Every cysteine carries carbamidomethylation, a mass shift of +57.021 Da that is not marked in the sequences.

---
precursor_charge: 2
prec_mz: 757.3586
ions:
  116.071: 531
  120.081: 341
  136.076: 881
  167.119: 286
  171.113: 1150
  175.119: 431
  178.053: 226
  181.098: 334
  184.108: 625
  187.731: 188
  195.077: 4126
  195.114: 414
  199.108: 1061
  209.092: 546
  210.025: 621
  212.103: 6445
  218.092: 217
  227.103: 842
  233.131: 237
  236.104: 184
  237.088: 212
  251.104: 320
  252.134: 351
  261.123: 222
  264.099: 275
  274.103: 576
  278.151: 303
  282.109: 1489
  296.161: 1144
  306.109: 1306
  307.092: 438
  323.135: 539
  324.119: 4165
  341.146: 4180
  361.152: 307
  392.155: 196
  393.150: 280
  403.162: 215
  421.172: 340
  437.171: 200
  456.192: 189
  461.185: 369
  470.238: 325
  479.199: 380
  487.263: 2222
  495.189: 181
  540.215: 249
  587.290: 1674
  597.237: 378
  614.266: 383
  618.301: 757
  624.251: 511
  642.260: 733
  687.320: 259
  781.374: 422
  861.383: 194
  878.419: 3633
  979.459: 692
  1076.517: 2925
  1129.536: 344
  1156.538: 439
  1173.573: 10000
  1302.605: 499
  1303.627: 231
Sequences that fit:
  NPEPPTPFM[Oxidation]PSQR [0.99]
Modified residues: oxidation on M9
Molecular formula: C66H100N18O21S
Calculated monoisotopic mass: 1512.7031 Da
Mass error: -0.3 ppm
Cleavages seen: 8 of 12
Observed mass: 1512.703 Da
Matched peaks:
  120.081 imm F
  167.119 internal-PP-CO
  171.113 internal-PT-CO
  175.119 y1
  181.098 internal-PT-H2O
  184.108 a2
  195.077 b2-NH3
  195.114 internal-PP
  199.108 internal-PT
  209.092 internal-PE-H2O
  212.103 b2
  227.103 internal-PE
  278.151 internal-PPT-H2O
  296.161 internal-PPT
  323.135 b3-H2O
  324.119 b3-NH3
  341.146 b3
  421.172 b4-NH3
  470.238 y4-NH3
  479.199 internal-FM[Oxidation]PS
  487.263 y4
  587.290 y10^2
  687.320 internal-PPTPFM[Oxidation]
  781.374 y6
  878.419 y7
  979.459 y8
  1076.517 y9
  1156.538 y10-NH3
  1173.573 y10
  1302.605 y11
  1303.627 y11 isotope

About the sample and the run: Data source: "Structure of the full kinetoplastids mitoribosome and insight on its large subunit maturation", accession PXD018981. Species listed for the study: Leishmania tarentolae and Trypanosoma cruzi cruzi. These spectra were measured on Q Exactive.